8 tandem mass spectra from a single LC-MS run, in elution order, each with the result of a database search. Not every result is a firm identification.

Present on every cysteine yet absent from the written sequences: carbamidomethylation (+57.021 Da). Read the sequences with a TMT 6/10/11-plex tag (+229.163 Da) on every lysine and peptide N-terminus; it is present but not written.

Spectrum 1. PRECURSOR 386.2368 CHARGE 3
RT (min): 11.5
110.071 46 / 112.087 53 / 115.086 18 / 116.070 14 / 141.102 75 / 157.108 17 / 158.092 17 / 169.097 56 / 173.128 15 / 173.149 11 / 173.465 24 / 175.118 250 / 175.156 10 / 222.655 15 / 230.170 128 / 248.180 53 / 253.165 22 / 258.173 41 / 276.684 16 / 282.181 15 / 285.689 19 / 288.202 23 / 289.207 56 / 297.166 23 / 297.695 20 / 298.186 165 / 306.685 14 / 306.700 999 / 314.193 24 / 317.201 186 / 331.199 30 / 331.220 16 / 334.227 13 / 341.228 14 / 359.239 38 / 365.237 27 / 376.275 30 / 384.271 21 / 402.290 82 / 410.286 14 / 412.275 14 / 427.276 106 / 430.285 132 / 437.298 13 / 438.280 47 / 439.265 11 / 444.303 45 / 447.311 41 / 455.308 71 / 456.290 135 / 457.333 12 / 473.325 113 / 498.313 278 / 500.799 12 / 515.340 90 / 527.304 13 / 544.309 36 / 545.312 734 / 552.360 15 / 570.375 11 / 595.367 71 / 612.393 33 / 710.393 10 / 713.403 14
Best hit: SIDPALRR
Certainty: 0.99
Modifications: only the fixed ones; Intensity explained: 80%
Labelled peaks: imm. R-NH3 at 112.09, internal PA-CO at 141.10, y1-H2O at 157.11, y1-NH3 at 158.09, internal PA at 169.10, y1 at 175.12, y3++ at 222.66, intact tag at 230.17, y4++ at 258.17, internal PAL at 282.18, a1 at 289.21, y5-NH3++ at 298.19, y5++ at 306.70, y2-NH3 at 314.19, b1 at 317.20, y2 at 331.22, internal ALR at 341.23, a2 at 402.29, b2-H2O at 412.28, y3-NH3 at 427.28, b2 at 430.29, internal PALR at 438.28, y3 at 444.30, y4-NH3 at 498.31, y4 at 515.34, b3-H2O at 527.30, b3 at 545.31, y5-NH3 at 595.37, y5 at 612.39, y6-NH3 at 710.39, b5 at 713.40

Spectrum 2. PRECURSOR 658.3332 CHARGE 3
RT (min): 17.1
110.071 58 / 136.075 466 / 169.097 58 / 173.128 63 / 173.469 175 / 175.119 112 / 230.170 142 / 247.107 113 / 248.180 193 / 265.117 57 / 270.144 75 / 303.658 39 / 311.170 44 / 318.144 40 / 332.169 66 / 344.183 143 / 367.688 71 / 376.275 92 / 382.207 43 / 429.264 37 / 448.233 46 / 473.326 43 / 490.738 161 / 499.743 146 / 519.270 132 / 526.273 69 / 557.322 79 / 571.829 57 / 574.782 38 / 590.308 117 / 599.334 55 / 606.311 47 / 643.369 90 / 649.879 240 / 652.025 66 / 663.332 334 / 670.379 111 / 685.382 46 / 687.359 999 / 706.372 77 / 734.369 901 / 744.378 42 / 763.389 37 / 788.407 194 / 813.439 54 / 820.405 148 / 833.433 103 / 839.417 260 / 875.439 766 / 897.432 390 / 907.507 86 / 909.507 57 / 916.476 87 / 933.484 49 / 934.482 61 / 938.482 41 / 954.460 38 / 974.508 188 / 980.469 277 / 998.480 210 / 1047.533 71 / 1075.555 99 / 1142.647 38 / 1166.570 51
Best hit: TM[Oxidation]AGGAYTVSTPAAAAMR picked at isotope +1
Certainty: 0.99
Modifications: oxidation on M2; Intensity explained: 68%
Labelled peaks: imm. Y at 136.08, internal PA at 169.10, y1 at 175.12, intact tag at 230.17, internal YT-H2O at 247.11, internal YT at 265.12, internal TPA at 270.14, internal PAAA at 311.17, y7++ at 344.18, internal PAAAA at 382.21, y4 at 448.23, y5 at 519.27, y6 at 590.31, b5-CH4SO at 599.33, b4 at 606.31, b5 at 663.33, y7 at 687.36, a6 at 706.37, b6 at 734.37, y8 at 788.41, b7-CH4SO at 833.43, y9 at 875.44, b7 at 897.43, b8-CH4SO at 934.48, y10 at 974.51, b8-H2O at 980.47, b8 at 998.48, y11 at 1075.56, b10-H2O at 1166.57

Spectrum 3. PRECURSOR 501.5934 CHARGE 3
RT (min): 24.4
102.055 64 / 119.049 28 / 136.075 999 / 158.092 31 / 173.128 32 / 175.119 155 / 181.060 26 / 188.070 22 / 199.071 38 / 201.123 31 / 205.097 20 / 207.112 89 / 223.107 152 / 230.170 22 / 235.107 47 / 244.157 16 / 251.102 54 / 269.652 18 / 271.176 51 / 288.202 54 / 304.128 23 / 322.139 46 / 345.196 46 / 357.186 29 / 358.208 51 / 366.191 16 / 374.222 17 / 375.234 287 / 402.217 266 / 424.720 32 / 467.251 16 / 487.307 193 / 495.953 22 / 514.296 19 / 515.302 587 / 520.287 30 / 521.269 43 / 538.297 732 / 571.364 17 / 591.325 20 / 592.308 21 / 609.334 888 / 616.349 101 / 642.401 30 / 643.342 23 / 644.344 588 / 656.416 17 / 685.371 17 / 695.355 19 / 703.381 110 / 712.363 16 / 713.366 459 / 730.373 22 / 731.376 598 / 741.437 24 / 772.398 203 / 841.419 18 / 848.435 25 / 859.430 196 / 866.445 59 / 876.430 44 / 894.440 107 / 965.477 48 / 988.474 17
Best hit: N[Deamidated]GLESYAYSLR
Certainty: 0.99
Modifications: deamidation on N1; Intensity explained: 94%
Labelled peaks: imm. E at 102.06, imm. Y at 136.08, y1-NH3 at 158.09, internal SL-CO at 173.13, y1 at 175.12, internal SL at 201.12, internal YA-CO at 207.11, internal SY-CO at 223.11, intact tag at 230.17, internal YA at 235.11, internal SY at 251.10, y4++ at 269.65, y2-NH3 at 271.18, y2 at 288.20, internal SYA-H2O at 304.13, internal SYA at 322.14, b1 at 345.20, y3-NH3 at 358.21, a2 at 374.22, y3 at 375.23, b2 at 402.22, a3 at 487.31, b3 at 515.30, y4-H2O at 520.29, y4-NH3 at 521.27, y4 at 538.30, y5-H2O at 591.33, y5-NH3 at 592.31, y5 at 609.33, a4 at 616.35, b4 at 644.34, a5 at 703.38, b5-H2O at 713.37, b5 at 731.38, y6 at 772.40, y7-H2O at 841.42, y7 at 859.43, a6 at 866.45, b6-H2O at 876.43, b6 at 894.44, b7 at 965.48, y8 at 988.47

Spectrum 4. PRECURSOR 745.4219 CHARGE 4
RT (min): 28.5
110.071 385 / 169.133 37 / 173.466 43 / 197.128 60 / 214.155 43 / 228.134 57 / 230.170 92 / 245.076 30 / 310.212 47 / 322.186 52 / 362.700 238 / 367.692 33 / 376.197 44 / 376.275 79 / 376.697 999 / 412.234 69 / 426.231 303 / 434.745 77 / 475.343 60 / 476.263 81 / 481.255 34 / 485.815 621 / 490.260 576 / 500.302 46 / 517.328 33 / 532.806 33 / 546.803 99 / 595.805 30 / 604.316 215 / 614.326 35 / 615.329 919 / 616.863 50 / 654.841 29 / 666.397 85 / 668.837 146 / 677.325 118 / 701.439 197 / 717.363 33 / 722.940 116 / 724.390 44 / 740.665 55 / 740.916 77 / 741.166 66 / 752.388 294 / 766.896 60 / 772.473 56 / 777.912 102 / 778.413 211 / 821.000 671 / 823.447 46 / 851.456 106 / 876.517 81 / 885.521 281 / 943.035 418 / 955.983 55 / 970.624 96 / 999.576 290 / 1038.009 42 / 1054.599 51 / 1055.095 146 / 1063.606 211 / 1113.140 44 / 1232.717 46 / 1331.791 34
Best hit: AAGADHVQIDEPVLVFDLRPEVK picked at isotope +2
Certainty: 0.99
Modifications: only the fixed ones; Intensity explained: 87%
Labelled peaks: imm. H at 110.07, internal PV-CO at 169.13, internal PV at 197.13, internal VQ at 228.13, intact tag at 230.17, internal DE at 245.08, internal PVL at 310.21, b6-H2O++ at 367.69, y1 at 376.28, b6++ at 376.70, b7++ at 426.23, y2 at 475.34, b8-H2O++ at 481.26, y6++ at 485.82, b8++ at 490.26, b4 at 500.30, b9++ at 546.80, b10-NH3++ at 595.81, b10++ at 604.32, b5 at 615.33, y8++ at 616.86, y9++ at 666.40, b11++ at 668.84, y4 at 701.44, b12++ at 717.36, y10++ at 722.94, a6 at 724.39, p-NH3++++ at 740.67, p-NH3++++ M+1 at 740.92, p-NH3++++ M+2 at 741.17, b6 at 752.39, b13++ at 766.90, y11++ at 772.47, y12++ at 821.00, b14++ at 823.45, b7 at 851.46, y13-H2O++ at 876.52, y13++ at 885.52, y14++ at 943.04, y6 at 970.62, y15++ at 999.58, y16-H2O++ at 1054.60, y16-NH3++ at 1055.10, y16++ at 1063.61, y17++ at 1113.14, y8 at 1232.72, y9 at 1331.79

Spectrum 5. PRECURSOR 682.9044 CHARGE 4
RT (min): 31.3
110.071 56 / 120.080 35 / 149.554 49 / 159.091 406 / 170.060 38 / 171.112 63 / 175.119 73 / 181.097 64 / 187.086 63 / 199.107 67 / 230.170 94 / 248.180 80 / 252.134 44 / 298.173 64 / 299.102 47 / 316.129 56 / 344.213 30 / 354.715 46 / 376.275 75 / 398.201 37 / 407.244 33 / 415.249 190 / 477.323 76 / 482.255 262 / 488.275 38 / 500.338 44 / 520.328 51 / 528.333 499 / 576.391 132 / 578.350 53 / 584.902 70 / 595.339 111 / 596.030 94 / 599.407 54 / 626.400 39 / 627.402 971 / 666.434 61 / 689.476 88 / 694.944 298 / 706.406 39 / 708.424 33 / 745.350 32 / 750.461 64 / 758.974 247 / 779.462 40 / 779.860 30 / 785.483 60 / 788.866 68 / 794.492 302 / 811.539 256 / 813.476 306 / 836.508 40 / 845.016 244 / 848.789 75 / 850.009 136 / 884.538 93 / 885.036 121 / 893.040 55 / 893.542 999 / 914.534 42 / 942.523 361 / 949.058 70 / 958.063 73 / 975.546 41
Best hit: NALVWEPTAQGYKPTLVLLR picked at isotope +1
Certainty: 0.99
Modifications: only the fixed ones; Intensity explained: 79%
Labelled peaks: imm. W at 159.09, internal PT-CO at 171.11, y1 at 175.12, internal PT-H2O at 181.10, internal PT at 199.11, intact tag at 230.17, internal WE at 316.13, b1 at 344.21, internal PTAQ at 398.20, b2 at 415.25, a3 at 500.34, b3 at 528.33, y8-NH3++ at 576.39, internal GYK at 578.35, y8++ at 584.90, y14+++ at 596.03, a4 at 599.41, b4 at 627.40, y9++ at 666.43, y10++ at 694.94, internal QGYK at 706.41, y11-NH3++ at 750.46, y11++ at 758.97, y12-H2O++ at 785.48, y12++ at 794.49, y7 at 811.54, b5 at 813.48, y13-NH3++ at 836.51, y13++ at 845.02, y14-H2O++ at 884.54, y14-NH3++ at 885.04, y14++ at 893.54, a6 at 914.53, b6 at 942.52, y15-H2O++ at 949.06, y15++ at 958.06

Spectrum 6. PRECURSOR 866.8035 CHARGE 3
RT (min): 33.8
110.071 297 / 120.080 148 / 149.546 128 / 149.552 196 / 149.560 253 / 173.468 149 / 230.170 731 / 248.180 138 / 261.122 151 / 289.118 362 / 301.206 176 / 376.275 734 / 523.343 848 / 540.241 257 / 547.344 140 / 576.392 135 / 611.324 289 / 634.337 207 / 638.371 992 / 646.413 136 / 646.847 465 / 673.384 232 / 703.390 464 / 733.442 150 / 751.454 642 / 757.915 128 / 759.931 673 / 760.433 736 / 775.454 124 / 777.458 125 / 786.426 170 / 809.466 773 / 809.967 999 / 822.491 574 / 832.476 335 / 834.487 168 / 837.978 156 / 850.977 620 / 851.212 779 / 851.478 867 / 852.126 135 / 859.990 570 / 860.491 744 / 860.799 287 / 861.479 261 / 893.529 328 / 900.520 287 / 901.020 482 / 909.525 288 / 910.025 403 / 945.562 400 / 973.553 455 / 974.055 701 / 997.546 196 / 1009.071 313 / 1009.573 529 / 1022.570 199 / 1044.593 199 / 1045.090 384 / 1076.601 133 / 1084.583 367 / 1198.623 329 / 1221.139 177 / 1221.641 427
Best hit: no reliable match

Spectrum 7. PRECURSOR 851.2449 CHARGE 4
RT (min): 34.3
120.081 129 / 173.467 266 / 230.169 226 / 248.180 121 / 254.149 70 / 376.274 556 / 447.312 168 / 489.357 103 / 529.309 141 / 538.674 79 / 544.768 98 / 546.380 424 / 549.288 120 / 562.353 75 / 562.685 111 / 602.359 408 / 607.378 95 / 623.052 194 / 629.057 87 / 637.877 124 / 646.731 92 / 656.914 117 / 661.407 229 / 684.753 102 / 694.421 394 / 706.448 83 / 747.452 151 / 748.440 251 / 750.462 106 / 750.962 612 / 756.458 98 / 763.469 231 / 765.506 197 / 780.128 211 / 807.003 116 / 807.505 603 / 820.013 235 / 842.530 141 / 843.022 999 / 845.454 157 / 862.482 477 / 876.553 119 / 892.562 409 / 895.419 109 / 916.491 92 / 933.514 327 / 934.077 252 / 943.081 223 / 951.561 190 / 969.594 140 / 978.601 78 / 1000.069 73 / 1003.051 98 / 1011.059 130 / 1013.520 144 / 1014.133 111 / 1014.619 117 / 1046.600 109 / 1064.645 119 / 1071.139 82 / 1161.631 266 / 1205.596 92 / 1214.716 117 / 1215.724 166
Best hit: YIQKPN[Deamidated]AIILAVTAANVDLANSDGLK picked at isotope +1
Certainty: 0.75
Next best: YIQ[Deamidated]KPNAIILAVTAANVDLANSDGLK picked at isotope +1 (0.15)
Labelled peaks, assuming the first: intact tag at 230.17, y1 at 376.27, y2 at 489.36, y3 at 546.38, b6++ at 602.36, b7++ at 637.88, y4 at 661.41, b8++ at 694.42, y5 at 748.44, b9++ at 750.96, b10++ at 807.51, b11++ at 843.02, y6-NH3 at 845.45, y6 at 862.48, b12++ at 892.56, y7-NH3 at 916.49, y7 at 933.51, b13-H2O++ at 934.08, b13++ at 943.08, b14-H2O++ at 969.59, b14++ at 978.60, y8 at 1046.60, b16++ at 1071.14, y9 at 1161.63

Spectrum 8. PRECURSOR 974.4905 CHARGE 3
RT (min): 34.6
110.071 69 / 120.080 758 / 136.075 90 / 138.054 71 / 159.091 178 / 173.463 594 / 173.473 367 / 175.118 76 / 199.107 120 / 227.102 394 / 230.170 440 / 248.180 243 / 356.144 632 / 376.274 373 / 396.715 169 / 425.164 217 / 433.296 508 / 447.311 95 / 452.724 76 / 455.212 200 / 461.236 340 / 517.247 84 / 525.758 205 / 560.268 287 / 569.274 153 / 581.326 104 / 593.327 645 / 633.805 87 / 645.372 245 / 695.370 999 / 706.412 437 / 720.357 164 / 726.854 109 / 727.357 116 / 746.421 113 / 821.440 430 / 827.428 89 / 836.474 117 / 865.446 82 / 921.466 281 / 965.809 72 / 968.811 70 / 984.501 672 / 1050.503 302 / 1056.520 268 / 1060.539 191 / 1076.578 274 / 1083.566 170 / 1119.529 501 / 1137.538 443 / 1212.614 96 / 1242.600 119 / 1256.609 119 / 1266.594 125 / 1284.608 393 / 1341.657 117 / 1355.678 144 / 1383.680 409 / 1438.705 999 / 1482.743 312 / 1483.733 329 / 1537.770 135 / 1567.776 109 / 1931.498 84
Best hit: FGFNPEESFVVPQ[Deamidated]EVYDLCGK picked at isotope +1
Certainty: 0.85
Modifications: deamidation on Q13; Intensity explained: 66%
Labelled peaks: imm. F at 120.08, imm. Y at 136.08, internal PE-CO at 199.11, internal PE at 227.10, intact tag at 230.17, internal PEE at 356.14, y1 at 376.27, y2 at 433.30, internal VPQ[Deamidated]E at 455.21, b3 at 581.33, y3 at 593.33, b4 at 695.37, y4 at 706.41, y5 at 821.44, b6 at 921.47, y6 at 984.50, b7 at 1050.50, y7 at 1083.57, b8-H2O at 1119.53, b8 at 1137.54, y8 at 1212.61, a9 at 1256.61, b9-H2O at 1266.59, b9 at 1284.61, y9 at 1341.66, a10 at 1355.68, b10 at 1383.68, y10 at 1438.71, b11 at 1482.74, y11 at 1537.77

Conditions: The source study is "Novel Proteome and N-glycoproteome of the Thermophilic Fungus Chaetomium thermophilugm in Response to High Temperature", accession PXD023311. Sample species: Thermochaetoides thermophila. Sample details: strain: CGMCC 3.17990; material: mycelium; medium: CCM medium; time: 3 days growth; temperature: 30, 50 and 55 °C mixed in one TMT set; fraction: 16. The enzyme used for digestion was trypsin. Note that the data were acquired on Q Exactive Plus with HCD fragmentation.